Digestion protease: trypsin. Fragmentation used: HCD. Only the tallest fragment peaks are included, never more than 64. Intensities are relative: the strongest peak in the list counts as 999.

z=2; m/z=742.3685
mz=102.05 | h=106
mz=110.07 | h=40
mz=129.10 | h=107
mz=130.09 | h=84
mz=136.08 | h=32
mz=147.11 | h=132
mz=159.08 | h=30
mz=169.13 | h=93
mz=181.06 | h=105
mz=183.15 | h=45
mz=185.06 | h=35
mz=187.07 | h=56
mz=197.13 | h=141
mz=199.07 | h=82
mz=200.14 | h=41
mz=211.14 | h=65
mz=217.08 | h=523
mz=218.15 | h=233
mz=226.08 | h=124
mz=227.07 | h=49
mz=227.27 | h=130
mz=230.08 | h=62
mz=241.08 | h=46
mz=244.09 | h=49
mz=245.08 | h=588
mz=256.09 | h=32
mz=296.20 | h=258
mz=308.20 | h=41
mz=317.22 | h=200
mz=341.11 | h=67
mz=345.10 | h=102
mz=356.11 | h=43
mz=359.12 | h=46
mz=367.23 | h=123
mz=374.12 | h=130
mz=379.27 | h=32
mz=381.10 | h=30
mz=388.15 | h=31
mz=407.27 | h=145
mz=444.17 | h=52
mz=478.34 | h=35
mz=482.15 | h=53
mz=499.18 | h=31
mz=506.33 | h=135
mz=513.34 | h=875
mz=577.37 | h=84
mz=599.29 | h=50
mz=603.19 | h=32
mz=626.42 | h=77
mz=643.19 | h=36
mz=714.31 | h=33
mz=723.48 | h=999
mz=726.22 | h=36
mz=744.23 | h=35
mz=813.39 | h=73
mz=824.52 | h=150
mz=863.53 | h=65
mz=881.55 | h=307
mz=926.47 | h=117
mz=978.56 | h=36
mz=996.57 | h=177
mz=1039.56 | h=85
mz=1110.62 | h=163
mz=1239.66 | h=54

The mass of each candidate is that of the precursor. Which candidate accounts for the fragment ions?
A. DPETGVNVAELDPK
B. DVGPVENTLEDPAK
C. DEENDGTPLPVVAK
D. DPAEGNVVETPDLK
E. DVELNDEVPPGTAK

C
Matched b and y fragment ions: 1 for A, 2 for B, 14 for C, 1 for D and 2 for E.

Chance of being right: 99%
Annotated peaks:
ion	m/z
y7	723.48
y5	513.34
b2	245.08
a2	217.08
y9	881.55
internal-PVV	296.20
y2	218.15
y3	317.22
y10	996.57
y11	1110.62
y8	824.52
internal-PLPV	407.27
internal-PV	197.13
internal-PLPVV	506.33
y1	147.11
b3	374.12
internal-EN-H2O	226.08
internal-PVVA	367.23
y1-H2O	129.10
imm(E)	102.05
internal-PV-CO	169.13
y1-NH3	130.09
internal-PLPVVA	577.37
y6	626.42
internal-END-H2O	341.11
y9-H2O	863.53
internal-PL	211.14
internal-ND	230.08
y12	1239.66
b2-H2O	227.07
internal-EN	244.09
internal-END	359.12
internal-PL-CO	183.15
b3-H2O	356.11
internal-PLP	308.20
y2-H2O	200.14
b6-NH3	643.19
y10-H2O	978.56
b7-NH3	744.23
b5	603.19
internal-NDGT	388.15
internal-GT	159.08